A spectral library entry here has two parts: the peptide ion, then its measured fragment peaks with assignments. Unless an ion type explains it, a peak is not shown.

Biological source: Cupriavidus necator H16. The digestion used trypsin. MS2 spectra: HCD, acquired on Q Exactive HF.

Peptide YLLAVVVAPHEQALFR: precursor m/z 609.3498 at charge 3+
{136.08, 0.934} [imm(Y)]
{143.12, 0.092} [int(AV-CO)]
{157.13, 0.119} [int(LA-CO)]
{171.11, 0.138} [int(AV)]
{171.15, 0.155} [int(VV-CO)]
{175.12, 0.095} [y1]
{185.13, 0.197} [int(LA)]
{199.14, 0.215} [int(VV)]
{199.18, 0.053} [int(LL-CO)]
{227.18, 0.048} [int(LL)]
{235.12, 0.067} [int(PH)]
{249.16, 1.000} [a2]
{270.18, 0.214} [int(AVV)]
{277.15, 0.665} [b2]
{284.20, 0.218} [int(LAV)]
{298.21, 0.152} [int(LLA)]
{322.19, 0.041} [y2]
{369.25, 0.122} [int(AVVV)]
{383.27, 0.148} [int(LAVV)]
{390.24, 0.138} [b3]
{450.74, 0.273} [y7²⁺]
{461.28, 0.054} [b4]
{499.26, 0.666} [y8²⁺]
{534.78, 0.257} [y9²⁺]
{584.32, 0.213} [y10²⁺]
{633.85, 0.214} [y11²⁺]
{683.39, 0.139} [y12²⁺]
{718.90, 0.107} [y13²⁺]
{763.41, 0.150} [y6]
{775.45, 0.075} [y14²⁺]
{900.47, 0.092} [y7]
{997.52, 0.975} [y8]
{1068.56, 0.436} [y9]
{1167.63, 0.267} [y10]
{1266.70, 0.091} [y11]
ID confidence: 99%

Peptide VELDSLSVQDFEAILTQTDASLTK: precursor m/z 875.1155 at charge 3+
{185.13, 0.078} [int(AI)]
{201.12, 0.211} [a2]
{215.14, 0.073} [int(LT)]
{229.12, 0.355} [b2]
{244.09, 0.076} [int(QD)]
{248.16, 0.109} [y2]
{277.12, 0.074} [int(FE)]
{342.20, 0.078} [b3]
{361.24, 0.078} [y3]
{392.14, 0.078} [int(DFE)]
{448.28, 0.149} [y4]
{457.23, 0.081} [b4]
{519.31, 0.161} [y5]
{520.20, 0.090} [int(QDFE)]
{544.26, 0.113} [b5]
{634.34, 0.164} [y6]
{639.33, 0.063} [b6-H2O]
{657.35, 0.189} [b6]
{726.37, 0.089} [b7-H2O]
{735.39, 0.404} [y7]
{825.44, 0.077} [b8-H2O]
{846.42, 0.146} [y8-NH3]
{863.45, 0.323} [y8]
{943.51, 0.768} [a9]
{946.49, 0.095} [y9-H2O]
{964.49, 1.000} [y9]
{971.50, 0.073} [b9]
{1059.57, 0.161} [y10-H2O]
{1077.58, 0.661} [y10]
{1086.53, 0.162} [b10]
{1190.66, 0.188} [y11]
{1261.70, 0.154} [y12]
{1390.74, 0.072} [y13]
{1415.67, 0.066} [b13-H2O]
{1433.68, 0.119} [b13]
ID confidence: 99%

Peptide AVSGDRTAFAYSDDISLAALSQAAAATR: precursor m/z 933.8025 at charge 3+
{201.12, 0.077} [int(IS)]
{256.17, 0.040} [int(LAA)]
{272.16, 0.058} [int(SLA)]
{276.17, 0.147} [y2]
{318.09, 0.110} [int(SDD)]
{343.20, 0.054} [int(SLAA)]
{347.20, 0.209} [y3]
{418.24, 0.302} [y4]
{431.18, 0.039} [int(SDDI)]
{481.16, 0.109} [int(YSDD)]
{489.28, 0.250} [y5]
{560.32, 0.283} [y6]
{570.28, 0.034} [b11²⁺]
{687.34, 0.034} [b7]
{688.37, 0.365} [y7]
{728.82, 0.172} [b14²⁺]
{757.40, 0.032} [y8-H2O]
{758.38, 0.134} [b8]
{775.41, 1.000} [y8]
{785.36, 0.068} [b15²⁺]
{819.87, 0.176} [b16-H2O²⁺]
{828.88, 0.112} [b16²⁺]
{876.42, 0.057} [b17-H2O²⁺]
{885.42, 0.040} [b17²⁺]
{888.49, 0.583} [y9]
{905.45, 0.195} [b9]
{911.93, 0.042} [b18-H2O²⁺]
{920.94, 0.079} [b18²⁺]
{956.46, 0.058} [b19²⁺]
{959.53, 0.730} [y10]
{976.48, 0.327} [b10]
{1012.56, 0.032} [y11-H2O]
{1013.54, 0.031} [y11-NH3]
{1030.56, 0.622} [y11]
{1139.55, 0.296} [b11]
{1143.65, 0.162} [y12]
{1156.06, 0.041} [b23²⁺]
{1212.67, 0.043} [y13-H2O]
{1226.58, 0.068} [b12]
{1230.68, 0.310} [y13]
{1341.61, 0.067} [b13]
{1456.63, 0.298} [b14]
{1569.72, 0.120} [b15]
{1638.74, 0.092} [b16-H2O]
{1656.75, 0.064} [b16]
{1769.84, 0.041} [b17]
{1840.87, 0.048} [b18]
{1911.92, 0.043} [b19]
ID confidence: 99%

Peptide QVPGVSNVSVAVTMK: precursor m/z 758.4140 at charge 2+
{129.10, 0.052} [y1-H2O]
{130.09, 0.024} [y1-NH3]
{147.11, 0.069} [y1]
{155.08, 0.196} [int(PG)]
{200.14, 0.658} [a2]
{210.12, 0.154} [b2-H2O]
{211.11, 0.042} [b2-NH3]
{228.13, 0.213} [b2]
{254.15, 0.136} [int(VPG)]
{278.15, 0.062} [y2]
{341.18, 0.059} [int(PGVS)]
{379.20, 0.124} [y3]
{455.22, 0.043} [int(PGVSN)]
{478.27, 0.040} [y4]
{509.27, 0.024} [y10-H2O²⁺]
{549.31, 0.066} [y5]
{554.29, 0.096} [int(PGVSNV)]
{635.85, 0.048} [y13-H2O²⁺]
{636.34, 0.057} [y13-NH3²⁺]
{644.85, 1.000} [y13²⁺]
{648.37, 0.044} [y6]
{694.39, 0.019} [y14²⁺]
{735.41, 0.251} [y7]
{749.41, 0.055} [precursor-H2O²⁺]
{834.48, 0.077} [y8]
{948.52, 0.088} [y9]
{1035.55, 0.275} [y10]
{1134.62, 0.048} [y11]
{1191.64, 0.085} [y12]
{1288.69, 0.551} [y13]
ID confidence: 99%

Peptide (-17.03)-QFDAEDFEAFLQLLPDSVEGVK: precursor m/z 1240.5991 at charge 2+
{201.09, 0.062} [int(AE)]
{259.11, 0.017} [b2]
{263.10, 0.017} [int(FD)]
{277.12, 0.036} [int(FE)]
{298.10, 0.019} [int(DAE-H2O)]
{300.12, 0.015} [int(PDS)]
{303.20, 0.067} [y3]
{316.11, 0.082} [int(DAE)]
{348.16, 0.070} [int(FEA)]
{374.13, 0.095} [b3]
{389.22, 0.016} [int(FLQ)]
{392.15, 0.043} [int(EDF)]
{414.23, 0.017} [y4-H2O]
{417.18, 0.075} [a4]
{431.14, 0.040} [int(DAED)]
{432.25, 0.075} [y4]
{445.17, 0.284} [b4]
{463.18, 0.058} [int(FDAE)]
{521.19, 0.032} [int(EDFE)]
{531.31, 0.020} [y5]
{556.20, 0.028} [b5-H2O]
{574.21, 0.260} [b5]
{585.25, 0.022} [int(PDSVEG)]
{618.34, 0.093} [y6]
{671.23, 0.068} [b6-H2O]
{689.24, 0.357} [b6]
{733.37, 0.026} [y7]
{808.32, 0.033} [a7]
{812.42, 0.020} [y8-H2O]
{818.30, 0.033} [b7-H2O]
{830.43, 1.000} [y8]
{836.31, 0.226} [b7]
{943.51, 0.394} [y9]
{947.34, 0.048} [b8-H2O]
{965.35, 0.240} [b8]
{1018.38, 0.046} [b9-H2O]
{1036.39, 0.261} [b9]
{1056.59, 0.197} [y10]
{1165.44, 0.015} [b10-H2O]
{1166.65, 0.027} [y11-H2O]
{1167.63, 0.107} [y11-NH3]
{1183.46, 0.094} [b10]
{1184.65, 0.144} [y11]
{1296.55, 0.031} [b11]
{1297.73, 0.188} [y12]
{1444.81, 0.124} [y13]
{1515.85, 0.110} [y14]
{1537.69, 0.089} [b13]
{1644.88, 0.051} [y15]
{1791.94, 0.014} [y16]
{1906.98, 0.022} [y17]
ID confidence: 99%

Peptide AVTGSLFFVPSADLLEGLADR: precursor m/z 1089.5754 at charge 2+
{171.11, 0.036} [b2]
{175.12, 0.052} [y1]
{398.20, 0.032} [b5-H2O]
{405.21, 0.045} [int(GSLF)]
{416.21, 0.020} [b5]
{511.29, 0.047} [b6-H2O]
{529.30, 0.031} [b6]
{531.29, 0.055} [y5]
{658.36, 0.036} [b7-H2O]
{676.37, 0.049} [b7]
{805.42, 0.054} [b8-H2O]
{823.43, 0.056} [b8]
{886.50, 0.062} [y8]
{904.50, 0.023} [b9-H2O]
{922.50, 0.021} [b9]
{1159.59, 0.038} [y11]
{1238.64, 0.021} [y12-H2O]
{1256.65, 1.000} [y12]
{1355.72, 0.213} [y13]
{1502.79, 0.227} [y14]
{1649.85, 0.183} [y15]
{1762.93, 0.032} [y16]
ID confidence: 99%